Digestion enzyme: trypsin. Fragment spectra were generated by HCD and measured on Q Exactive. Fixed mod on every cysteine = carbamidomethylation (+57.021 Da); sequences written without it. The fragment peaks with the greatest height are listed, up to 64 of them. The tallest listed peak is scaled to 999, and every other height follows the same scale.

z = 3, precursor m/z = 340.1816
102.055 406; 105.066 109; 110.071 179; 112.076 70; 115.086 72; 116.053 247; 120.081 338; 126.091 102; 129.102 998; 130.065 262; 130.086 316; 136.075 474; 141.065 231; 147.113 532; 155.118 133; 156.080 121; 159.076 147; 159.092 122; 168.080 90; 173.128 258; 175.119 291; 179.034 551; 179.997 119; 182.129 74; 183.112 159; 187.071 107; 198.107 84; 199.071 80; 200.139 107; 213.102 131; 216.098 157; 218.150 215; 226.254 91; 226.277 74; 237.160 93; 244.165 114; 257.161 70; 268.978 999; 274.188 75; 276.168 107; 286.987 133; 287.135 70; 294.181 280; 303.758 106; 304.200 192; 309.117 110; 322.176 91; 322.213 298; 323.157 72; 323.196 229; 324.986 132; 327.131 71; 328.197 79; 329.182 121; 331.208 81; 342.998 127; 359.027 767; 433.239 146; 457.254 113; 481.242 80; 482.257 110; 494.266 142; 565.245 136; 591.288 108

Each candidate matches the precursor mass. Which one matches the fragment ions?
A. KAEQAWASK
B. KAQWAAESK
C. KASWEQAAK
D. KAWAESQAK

D.

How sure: high
Labelled peaks: 147.11 y(1), 218.15 y(2), 433.24 y(4), 200.14 b(2), 457.25 b(4), 129.10 y(1)-H2O, 130.09 y(1)-NH3, 328.20 y(3)-H2O, 329.18 y(3)-NH3, 182.13 b(2)-H2O, 183.11 b(2)-NH3, 102.06 E immonium, 159.09 W immonium